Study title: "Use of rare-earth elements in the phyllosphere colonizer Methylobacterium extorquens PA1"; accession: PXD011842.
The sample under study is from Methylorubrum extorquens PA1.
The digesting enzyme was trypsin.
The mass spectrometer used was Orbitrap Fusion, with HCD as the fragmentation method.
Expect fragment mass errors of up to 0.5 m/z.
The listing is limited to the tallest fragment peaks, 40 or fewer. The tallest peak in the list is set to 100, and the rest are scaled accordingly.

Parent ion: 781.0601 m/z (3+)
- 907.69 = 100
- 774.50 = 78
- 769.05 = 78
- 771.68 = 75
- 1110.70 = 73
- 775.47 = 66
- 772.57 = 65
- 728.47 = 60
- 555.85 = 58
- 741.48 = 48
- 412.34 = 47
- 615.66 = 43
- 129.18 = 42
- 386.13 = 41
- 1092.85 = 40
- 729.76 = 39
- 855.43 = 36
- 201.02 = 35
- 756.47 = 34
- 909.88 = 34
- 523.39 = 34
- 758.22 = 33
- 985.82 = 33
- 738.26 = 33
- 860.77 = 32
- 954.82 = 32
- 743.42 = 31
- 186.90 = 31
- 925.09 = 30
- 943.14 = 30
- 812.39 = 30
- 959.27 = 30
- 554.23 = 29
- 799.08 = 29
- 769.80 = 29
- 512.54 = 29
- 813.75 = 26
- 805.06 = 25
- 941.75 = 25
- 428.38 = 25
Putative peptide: AAGGEAAPTLESNSMVVLMTHVR, high, 90%
Precursor error: +0.8 ppm; Explained intensity: 17%; Cleavages seen: 6 of 22; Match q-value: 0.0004; Precursor neutral mass: 2340.158 Da; Order not shown by the fragments: A1-E5, P8-V16, L18-M19, T20-R23
Assigned peaks: 512.54 -> y4 | 756.47 -> y6 | 855.43 -> y7 | 428.38 -> y7(2+) | 907.69 -> y16(2+) | 943.14 -> y17(2+) | 386.13 -> b5